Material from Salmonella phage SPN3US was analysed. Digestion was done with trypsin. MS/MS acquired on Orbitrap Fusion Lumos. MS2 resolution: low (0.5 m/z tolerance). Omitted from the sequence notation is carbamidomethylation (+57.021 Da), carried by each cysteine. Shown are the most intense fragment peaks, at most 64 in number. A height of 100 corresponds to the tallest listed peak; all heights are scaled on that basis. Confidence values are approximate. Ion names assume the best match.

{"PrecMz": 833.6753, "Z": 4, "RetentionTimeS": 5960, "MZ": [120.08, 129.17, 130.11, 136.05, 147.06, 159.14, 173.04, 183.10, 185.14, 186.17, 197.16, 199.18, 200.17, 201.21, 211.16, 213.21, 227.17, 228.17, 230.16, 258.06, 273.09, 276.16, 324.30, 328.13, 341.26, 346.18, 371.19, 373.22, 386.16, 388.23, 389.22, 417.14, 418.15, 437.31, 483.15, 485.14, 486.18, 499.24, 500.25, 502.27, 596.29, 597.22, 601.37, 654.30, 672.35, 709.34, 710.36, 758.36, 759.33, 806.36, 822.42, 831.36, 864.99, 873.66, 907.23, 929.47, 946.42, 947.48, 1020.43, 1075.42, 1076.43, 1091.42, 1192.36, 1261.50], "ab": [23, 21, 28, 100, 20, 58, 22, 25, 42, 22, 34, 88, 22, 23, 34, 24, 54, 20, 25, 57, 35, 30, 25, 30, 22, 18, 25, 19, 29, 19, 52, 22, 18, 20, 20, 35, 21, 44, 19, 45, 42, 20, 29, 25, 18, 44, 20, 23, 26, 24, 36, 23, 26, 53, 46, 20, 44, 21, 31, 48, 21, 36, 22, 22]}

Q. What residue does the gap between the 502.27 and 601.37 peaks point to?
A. The gap is 99.10, which matches valine (V), residue mass 99.07.

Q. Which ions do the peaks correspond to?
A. y1 (147.06), y2 (276.16), y3 (389.22), y4 (502.27), y5 (601.37), y7 (831.36), y8 (946.42), y9 (1075.42), y10 (1261.50), y14^2+ (873.66), b2 (227.17), b4 (371.19), b5 (499.24), b6 (596.29), b7 (709.34), b8 (822.42), y8-17 (929.47), a2 (199.18), Y immonium (136.05), W immonium (159.14), b5 isotope (500.25), b6 isotope (597.22), b7 isotope (710.36), y8 isotope (947.48), y9 isotope (1076.43)

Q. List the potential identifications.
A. IISGQPLIYGQSITDPCLNWEDTEVLLEK 99%

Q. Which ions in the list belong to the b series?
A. b2, b4, b5, b6, b7 and b8.

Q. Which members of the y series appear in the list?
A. y1, y2, y3, y4, y5, y7, y8, y9, y10 and y14.

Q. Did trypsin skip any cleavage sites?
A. None.

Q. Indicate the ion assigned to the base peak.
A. That peak, m/z 136.05, is Y immonium: the immonium ion of tyrosine.